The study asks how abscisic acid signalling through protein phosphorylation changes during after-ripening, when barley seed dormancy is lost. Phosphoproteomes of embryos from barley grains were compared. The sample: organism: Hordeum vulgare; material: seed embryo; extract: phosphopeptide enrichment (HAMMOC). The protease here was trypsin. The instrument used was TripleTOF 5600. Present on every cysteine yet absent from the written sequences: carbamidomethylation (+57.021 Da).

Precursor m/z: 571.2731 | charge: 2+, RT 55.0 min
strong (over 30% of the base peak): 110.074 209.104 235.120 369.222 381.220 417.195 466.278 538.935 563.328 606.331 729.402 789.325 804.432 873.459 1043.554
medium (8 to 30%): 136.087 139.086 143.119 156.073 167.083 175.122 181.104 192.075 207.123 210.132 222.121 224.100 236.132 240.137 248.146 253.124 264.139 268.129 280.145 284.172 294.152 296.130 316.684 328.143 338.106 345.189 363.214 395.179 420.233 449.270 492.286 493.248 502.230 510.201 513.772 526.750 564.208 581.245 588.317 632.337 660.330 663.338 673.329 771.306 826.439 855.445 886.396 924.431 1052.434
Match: GLS(+79.97)PTPQPHK (0.99)
Mods: phosphorylation on S3; Theoretical neutral mass: 1140.5329 Da; Error: -1.1 ppm; Matched intensity: 26%; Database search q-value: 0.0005; Neutral mass: 1140.532 Da; Order not fixed by the main ion series: G1-S3, P4-T5, P6-Q7, H9-K10
Interpreted peaks: 110.074 = Imm-H; 143.119 = a2; 240.137 = b3-H3PO4; 284.172 = y2; 338.106 = b3; 345.189 = y6-H2O^2; 363.214 = y3-H2O; 381.220 = y3; 606.331 = y5; 663.338 = b7-H3PO4; 804.432 = y7; 873.459 = y8-H3PO4